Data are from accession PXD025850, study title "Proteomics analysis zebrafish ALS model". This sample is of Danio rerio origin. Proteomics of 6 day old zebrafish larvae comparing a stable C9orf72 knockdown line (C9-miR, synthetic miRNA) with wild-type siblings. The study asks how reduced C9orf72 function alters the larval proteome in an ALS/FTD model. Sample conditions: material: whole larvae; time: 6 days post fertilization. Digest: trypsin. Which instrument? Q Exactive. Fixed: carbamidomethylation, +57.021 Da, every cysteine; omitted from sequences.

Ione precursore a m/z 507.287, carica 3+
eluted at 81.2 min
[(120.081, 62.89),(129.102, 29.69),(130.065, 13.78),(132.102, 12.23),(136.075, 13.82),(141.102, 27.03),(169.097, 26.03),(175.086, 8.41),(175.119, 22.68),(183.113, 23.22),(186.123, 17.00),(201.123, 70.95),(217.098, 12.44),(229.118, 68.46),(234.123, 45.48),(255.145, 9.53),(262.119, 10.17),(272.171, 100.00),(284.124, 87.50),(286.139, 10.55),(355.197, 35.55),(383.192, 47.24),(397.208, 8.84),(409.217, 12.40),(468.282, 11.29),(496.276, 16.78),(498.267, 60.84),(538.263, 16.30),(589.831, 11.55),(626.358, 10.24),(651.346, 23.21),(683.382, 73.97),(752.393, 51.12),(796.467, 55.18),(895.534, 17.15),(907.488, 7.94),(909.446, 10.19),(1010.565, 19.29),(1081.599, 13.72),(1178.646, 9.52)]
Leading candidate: IDLPADVLGKPEPR, secure
Elemental formula: C68H114N18O21
Calculated monoisotopic mass: 1518.8406 Da
Cleavages seen: 11 of 13
Source protein: Titin isoform X1 (ttn.1, A0AC58GHJ4)
Organism: Danio rerio
Peak annotations: 141.102 -> internal PA-CO, 169.097 -> internal PA, 175.119 -> y1, 186.123 -> internal GK, 201.123 -> a2, 229.118 -> b2, 255.145 -> y2-NH3, 272.171 -> y2, 284.124 -> internal PAD, 286.139 -> internal ADV, 355.197 -> internal KPE, 383.192 -> internal PADV, 397.208 -> internal DLPA, 496.276 -> internal PADVL, 498.267 -> y4, 589.831 -> y11++, 626.358 -> y5, 683.382 -> y6, 796.467 -> y7, 895.534 -> y8, 1010.565 -> y9, 1081.599 -> y10, 1178.646 -> y11